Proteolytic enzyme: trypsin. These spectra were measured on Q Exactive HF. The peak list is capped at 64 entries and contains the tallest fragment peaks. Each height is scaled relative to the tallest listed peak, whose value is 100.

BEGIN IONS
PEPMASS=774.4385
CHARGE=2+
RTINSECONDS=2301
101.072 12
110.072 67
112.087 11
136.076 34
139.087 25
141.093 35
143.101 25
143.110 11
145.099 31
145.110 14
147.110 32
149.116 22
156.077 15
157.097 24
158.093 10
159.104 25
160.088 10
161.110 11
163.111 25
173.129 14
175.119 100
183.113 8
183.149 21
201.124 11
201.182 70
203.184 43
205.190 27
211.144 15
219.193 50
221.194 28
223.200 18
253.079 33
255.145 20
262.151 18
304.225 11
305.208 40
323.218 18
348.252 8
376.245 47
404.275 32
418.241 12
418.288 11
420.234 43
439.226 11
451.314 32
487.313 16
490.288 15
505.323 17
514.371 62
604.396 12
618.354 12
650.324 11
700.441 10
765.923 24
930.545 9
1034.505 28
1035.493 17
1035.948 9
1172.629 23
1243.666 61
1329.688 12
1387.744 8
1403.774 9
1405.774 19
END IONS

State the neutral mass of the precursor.
1546.862 Da [(m/z − 1.00728) × 2].

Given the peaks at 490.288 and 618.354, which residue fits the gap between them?
A difference of 128.066 is observed; it matches glutamine (Q), residue mass 128.059.

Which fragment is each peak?
175.119 -> y1; 514.371 -> y4; 700.441 -> y6; 1172.629 -> y10; 376.245 -> b1; 490.288 -> b2; 618.354 -> b3; 1034.505 -> b7; 158.093 -> y1-NH3; 1243.666 -> b9-NH3; 348.252 -> a1; 765.923 -> precursor-NH3²⁺; 101.072 -> immonium Q; 112.087 -> immonium R-NH3

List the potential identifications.
[+304.2054]-ANQTEADILLR (prob. 99%)

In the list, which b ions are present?
b1, b2, b3 and b7.

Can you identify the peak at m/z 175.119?
Ion: y1. m/z: 175.119. Corresponds to the last residue (R), charge 1+.